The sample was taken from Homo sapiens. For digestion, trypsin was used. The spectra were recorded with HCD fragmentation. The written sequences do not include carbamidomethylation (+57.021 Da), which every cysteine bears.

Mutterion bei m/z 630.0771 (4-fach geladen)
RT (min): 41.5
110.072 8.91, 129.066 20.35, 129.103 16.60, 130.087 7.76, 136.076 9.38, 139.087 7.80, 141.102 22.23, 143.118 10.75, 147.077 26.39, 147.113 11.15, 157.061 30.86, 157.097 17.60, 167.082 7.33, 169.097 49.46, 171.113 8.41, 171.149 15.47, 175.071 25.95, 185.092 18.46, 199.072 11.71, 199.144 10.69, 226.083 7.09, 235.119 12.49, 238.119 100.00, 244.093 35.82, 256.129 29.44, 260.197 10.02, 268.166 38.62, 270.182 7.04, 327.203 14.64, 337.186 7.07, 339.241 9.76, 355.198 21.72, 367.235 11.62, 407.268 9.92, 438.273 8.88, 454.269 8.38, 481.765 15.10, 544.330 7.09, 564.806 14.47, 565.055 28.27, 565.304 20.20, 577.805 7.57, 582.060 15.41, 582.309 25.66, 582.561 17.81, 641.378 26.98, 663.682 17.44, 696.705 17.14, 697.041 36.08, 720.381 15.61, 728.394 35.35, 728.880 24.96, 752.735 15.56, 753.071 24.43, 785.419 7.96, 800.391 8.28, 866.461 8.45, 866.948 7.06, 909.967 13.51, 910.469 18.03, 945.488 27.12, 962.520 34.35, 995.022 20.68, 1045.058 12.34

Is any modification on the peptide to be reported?
The answer is no.

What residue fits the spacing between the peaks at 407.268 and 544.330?
It works out to 137.062, which fits histidine (H) (residue mass 137.059).

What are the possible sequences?
SSSPAVVASYLHEVQPHSPHFLK 0.99

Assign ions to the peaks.
ion	m/z
y1	147.11
y2	260.20
y3	407.27
y4	544.33
y5	641.38
y8	962.52
y8(2+)	481.77
y14(2+)	866.46
y15(2+)	909.97
y16(2+)	945.49
y17(2+)	995.02
y17(3+)	663.68
y18(3+)	696.71
y19(3+)	720.38
y20(3+)	752.74
y20(4+)	564.81
b2	175.07
y1-H2O	129.10
y1-NH3	130.09
b2-H2O	157.06
b3-H2O	244.09
a2	147.08
internal SPA-H2O	238.12
internal SPA	256.13
internal PAV	268.17
internal AVV	270.18
internal SPAV	355.20
internal PAVV	367.24
internal PAVVA	438.27
Imm-H	110.07
Imm-Y	136.08
y20(4+) M+1	565.06
y20(4+) M+2	565.30
y18(3+) M+1	697.04
y20(3+) M+1	753.07
y15(2+) M+1	910.47